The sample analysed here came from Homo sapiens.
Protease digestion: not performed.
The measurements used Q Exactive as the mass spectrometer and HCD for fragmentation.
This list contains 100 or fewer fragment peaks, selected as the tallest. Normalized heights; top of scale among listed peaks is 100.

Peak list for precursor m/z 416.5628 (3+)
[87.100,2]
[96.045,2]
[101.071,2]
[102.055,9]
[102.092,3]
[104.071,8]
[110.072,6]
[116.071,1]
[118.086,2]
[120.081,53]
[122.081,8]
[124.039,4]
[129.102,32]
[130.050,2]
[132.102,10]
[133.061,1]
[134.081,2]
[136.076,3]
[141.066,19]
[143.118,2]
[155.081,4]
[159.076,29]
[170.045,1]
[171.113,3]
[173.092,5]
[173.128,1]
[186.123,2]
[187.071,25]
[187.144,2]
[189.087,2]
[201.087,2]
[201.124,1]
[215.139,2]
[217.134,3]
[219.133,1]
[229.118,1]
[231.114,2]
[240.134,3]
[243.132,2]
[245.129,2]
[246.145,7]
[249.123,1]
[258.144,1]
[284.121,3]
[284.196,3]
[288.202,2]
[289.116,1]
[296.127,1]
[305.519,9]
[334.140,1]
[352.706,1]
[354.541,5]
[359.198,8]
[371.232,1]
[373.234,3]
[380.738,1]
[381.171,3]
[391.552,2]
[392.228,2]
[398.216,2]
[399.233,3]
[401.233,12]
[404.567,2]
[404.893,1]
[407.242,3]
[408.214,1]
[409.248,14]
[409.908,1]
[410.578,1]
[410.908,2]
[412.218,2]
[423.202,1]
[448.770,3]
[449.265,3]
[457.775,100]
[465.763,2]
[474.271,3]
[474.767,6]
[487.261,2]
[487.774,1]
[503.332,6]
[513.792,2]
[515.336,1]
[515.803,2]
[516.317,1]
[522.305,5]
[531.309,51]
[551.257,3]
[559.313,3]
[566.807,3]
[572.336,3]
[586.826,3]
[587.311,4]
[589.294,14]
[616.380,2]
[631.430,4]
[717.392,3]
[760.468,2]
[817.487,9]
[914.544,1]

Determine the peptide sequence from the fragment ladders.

The precursor ion at m/z 416.5628 carries charge 3+, so its neutral mass is 1246.667 Da.

The y ladder begins at 19.018 (water plus a proton) and is read from the C-terminus:
y1 132.102: +113.084 = L/I
y2 288.202: +156.100 = R
y4 503.332: +215.130 = a gap (could be K + S, in either order)
y5 631.430: +128.098 = K
y6 760.468: +129.038 = E
y7 817.487: +57.019 = G
y8 914.544: +97.057 = P
Gap from the last y ion to MH+: 333.13 = a gap (could be F + W, or M(+15.99) + W, in either order)

b ladder, read from the N-terminal end, beginning with a proton (1.007):
b ion 187.071: +186.064 = a gap (could be W, or A + D, or E + G, in either order)
b ion 334.140: +147.069 = F

Result: <gap 186.064>FPGEK<gap 215.130>RL, incomplete where a mass is shown. L is written for L/I.

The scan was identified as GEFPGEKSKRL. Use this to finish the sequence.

GE accounts for the 186.064 gap (calc. 186.064).
SK accounts for the 215.130 gap (calc. 215.127).
Peptide mass: 1246.667 Da (calculated).

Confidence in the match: 0.99
Peak assignments:
102.055: imm E
120.081: imm F
132.102: y1
155.081: int. PG
159.076: a2
187.071: b2
217.134: int. FP-CO
240.134: int. EK-H2O
245.129: int. FP
258.144: int. EK
288.202: y2
305.519: y8(3+)
334.140: b3
354.541: y9(3+)
380.738: y6(2+)
409.248: y7(2+)
412.218: int. PGEK
448.770: y8-H2O(2+)
449.265: y8-NH3(2+)
457.775: y8(2+)
503.332: y4
522.305: y9-H2O(2+)
531.309: y9(2+)
586.826: y10-H2O(2+)
587.311: y10-NH3(2+)
631.430: y5
760.468: y6
817.487: y7
914.544: y8